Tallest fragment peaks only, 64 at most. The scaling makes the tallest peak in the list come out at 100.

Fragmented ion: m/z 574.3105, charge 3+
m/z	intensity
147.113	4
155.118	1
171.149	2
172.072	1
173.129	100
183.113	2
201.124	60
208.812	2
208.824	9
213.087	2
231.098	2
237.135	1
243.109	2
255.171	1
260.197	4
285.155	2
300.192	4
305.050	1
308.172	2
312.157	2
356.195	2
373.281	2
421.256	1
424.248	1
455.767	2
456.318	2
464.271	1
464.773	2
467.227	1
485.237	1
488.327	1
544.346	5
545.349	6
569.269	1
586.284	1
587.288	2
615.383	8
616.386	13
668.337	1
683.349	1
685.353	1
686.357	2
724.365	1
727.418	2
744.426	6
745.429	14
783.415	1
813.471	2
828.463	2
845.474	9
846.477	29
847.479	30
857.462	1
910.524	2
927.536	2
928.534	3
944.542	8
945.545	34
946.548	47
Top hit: VHAISTDSPDLEPVLK - 90%
Mods: none; Error: +3.1 ppm; Explained intensity: 5%; Bonds covered: 9 of 15; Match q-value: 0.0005; From protein: Kininogen-1 (Kng1, O08677); Residues: 145-160; Peptide ends: one end was not made by the enzyme; Residues the ladder does not order: V1-H2, S5-D7, D10-E12, P13-V14
Peak assignments: 147.113 (y(1)), 237.135 (b(2)), 260.197 (y(2)), 308.172 (b(3)), 421.256 (b(4)), 455.767 (y(8)^2), 456.318 (y(4)), 724.365 (b(7)), 813.471 (y(7)), 910.524 (y(8))

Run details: Sample from Mus musculus. The digestion used trypsin. These are HCD spectra acquired on Q Exactive HF.